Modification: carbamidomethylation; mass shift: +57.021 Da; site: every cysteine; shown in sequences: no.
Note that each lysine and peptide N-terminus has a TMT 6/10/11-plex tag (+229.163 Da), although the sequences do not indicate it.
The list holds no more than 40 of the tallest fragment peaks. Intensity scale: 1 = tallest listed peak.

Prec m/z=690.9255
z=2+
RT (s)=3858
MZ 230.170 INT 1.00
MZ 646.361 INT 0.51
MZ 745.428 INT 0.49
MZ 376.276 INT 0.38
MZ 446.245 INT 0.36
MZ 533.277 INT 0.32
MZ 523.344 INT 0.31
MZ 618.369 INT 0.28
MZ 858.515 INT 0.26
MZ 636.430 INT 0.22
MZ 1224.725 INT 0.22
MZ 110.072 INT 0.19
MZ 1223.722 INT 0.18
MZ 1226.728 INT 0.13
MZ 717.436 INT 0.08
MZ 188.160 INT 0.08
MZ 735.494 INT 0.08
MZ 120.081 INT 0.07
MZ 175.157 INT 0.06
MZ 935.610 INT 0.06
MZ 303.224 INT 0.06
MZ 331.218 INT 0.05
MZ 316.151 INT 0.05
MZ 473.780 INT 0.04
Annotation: 376.28 [y1] | 523.34 [y2] | 636.43 [y3] | 735.49 [y4] | 935.61 [y6] | 331.22 [b1] | 446.25 [b2] | 533.28 [b3] | 646.36 [b4] | 745.43 [b5] | 858.52 [b6] | 303.22 [a1] | 618.37 [a4] | 717.44 [a5] | 316.15 [int DSL] | 120.08 [immonium F] | 230.17 [whole tag]
Candidate sequences:
* TDSLVLFK [0.99]
Molecular formula: C59[13C]8H111N11[15N]2O17 | Explained intensity: 84% | Bonds covered: 7 of 7 | Precursor neutral mass: 1379.836 Da | Residues the ladder does not order: none

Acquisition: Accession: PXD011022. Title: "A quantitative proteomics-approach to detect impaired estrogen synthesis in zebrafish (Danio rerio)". The sample analysed here came from Danio rerio. Conditions of this sample: material: testis; time: 21 days exposure. The protease used was trypsin. The spectra were recorded on Q Exactive.